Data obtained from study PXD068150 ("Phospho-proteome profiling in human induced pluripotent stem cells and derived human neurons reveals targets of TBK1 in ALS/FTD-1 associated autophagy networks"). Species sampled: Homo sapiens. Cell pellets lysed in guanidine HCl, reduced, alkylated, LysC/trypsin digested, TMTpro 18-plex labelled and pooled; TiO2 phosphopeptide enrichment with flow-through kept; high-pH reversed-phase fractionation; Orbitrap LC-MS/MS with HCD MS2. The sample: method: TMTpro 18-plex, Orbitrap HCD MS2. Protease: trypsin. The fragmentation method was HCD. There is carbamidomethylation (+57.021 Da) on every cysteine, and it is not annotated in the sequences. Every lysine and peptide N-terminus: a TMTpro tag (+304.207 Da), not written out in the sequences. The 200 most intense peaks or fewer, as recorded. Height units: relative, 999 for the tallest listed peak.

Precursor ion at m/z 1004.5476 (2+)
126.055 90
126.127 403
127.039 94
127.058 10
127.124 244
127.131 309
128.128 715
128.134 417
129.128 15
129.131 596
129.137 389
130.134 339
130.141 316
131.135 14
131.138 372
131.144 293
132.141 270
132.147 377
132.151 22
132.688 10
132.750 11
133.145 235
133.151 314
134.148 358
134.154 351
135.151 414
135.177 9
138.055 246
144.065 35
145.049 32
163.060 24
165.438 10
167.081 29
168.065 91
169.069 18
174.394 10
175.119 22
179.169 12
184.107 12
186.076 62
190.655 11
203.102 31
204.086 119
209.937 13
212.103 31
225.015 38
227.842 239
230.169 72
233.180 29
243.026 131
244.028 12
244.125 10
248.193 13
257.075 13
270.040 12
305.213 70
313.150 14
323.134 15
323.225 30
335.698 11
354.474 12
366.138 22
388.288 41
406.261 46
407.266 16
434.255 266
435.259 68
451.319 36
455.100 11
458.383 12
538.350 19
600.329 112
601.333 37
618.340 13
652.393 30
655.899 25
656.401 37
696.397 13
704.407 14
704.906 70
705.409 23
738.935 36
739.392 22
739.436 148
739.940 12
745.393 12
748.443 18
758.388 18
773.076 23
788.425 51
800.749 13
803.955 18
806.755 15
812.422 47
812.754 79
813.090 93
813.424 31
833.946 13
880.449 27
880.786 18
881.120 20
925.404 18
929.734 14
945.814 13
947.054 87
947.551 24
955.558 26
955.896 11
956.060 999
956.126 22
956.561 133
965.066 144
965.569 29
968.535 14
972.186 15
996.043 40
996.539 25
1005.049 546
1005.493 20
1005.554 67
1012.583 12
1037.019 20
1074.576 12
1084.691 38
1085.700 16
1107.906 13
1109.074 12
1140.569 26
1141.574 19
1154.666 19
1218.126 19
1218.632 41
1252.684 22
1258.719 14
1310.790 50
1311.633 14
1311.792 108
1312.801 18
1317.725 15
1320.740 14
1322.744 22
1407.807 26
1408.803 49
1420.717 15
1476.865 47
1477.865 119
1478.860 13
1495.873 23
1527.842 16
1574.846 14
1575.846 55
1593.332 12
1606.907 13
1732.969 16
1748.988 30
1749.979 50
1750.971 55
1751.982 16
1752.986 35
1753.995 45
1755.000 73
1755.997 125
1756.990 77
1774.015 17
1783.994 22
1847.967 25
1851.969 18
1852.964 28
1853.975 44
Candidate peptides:
1. EPS[Phospho]PEKNSK - 90%
Modifications: phosphorylation on S3
Formula: C66[13C]21H146N15[15N]6O29P
Calculated mass: 2007.0860 Da
Precursor error: -2.6 ppm
Matched intensity: 56%
Cleavages seen: 7 of 8
Protein match: Serine/arginine repetitive matrix protein 1 (SRRM1, Q8IYB3)
Position in protein: 258-266
Observed mass: 2007.081 Da
Peak annotations: 126.127 -> reporter ion, 127.124 -> reporter ion, 127.131 -> reporter ion, 128.128 -> reporter ion, 128.134 -> reporter ion, 129.128 -> reporter ion, 129.131 -> reporter ion, 129.137 -> reporter ion, 130.134 -> reporter ion, 130.141 -> reporter ion, 131.135 -> reporter ion, 131.138 -> reporter ion, 131.144 -> reporter ion, 132.141 -> reporter ion, 132.147 -> reporter ion, 132.151 -> reporter ion, 133.145 -> reporter ion, 133.151 -> reporter ion, 134.148 -> reporter ion, 134.154 -> reporter ion, 135.151 -> reporter ion, 305.213 -> tag ion, 406.261 -> a1, 407.266 -> a1 iso1, 434.255 -> b1, 435.259 -> b1 iso1, 451.319 -> y1, 538.350 -> y2, 600.329 -> b3-98, 601.333 -> b3-98 iso1, 652.393 -> y3, 655.899 -> y6^2+, 656.401 -> y6^2+ iso1, 738.935 -> y8-98^2+, 739.392 -> y7^2+, 955.558 -> precursor-98^2+, 996.043 -> precursor-17^2+, 996.539 -> precursor-17^2+ iso1, 1084.691 -> y4, 1085.700 -> y4 iso1, 1258.719 -> b6-98, 1310.790 -> y6, 1476.865 -> y8-98, 1574.846 -> y8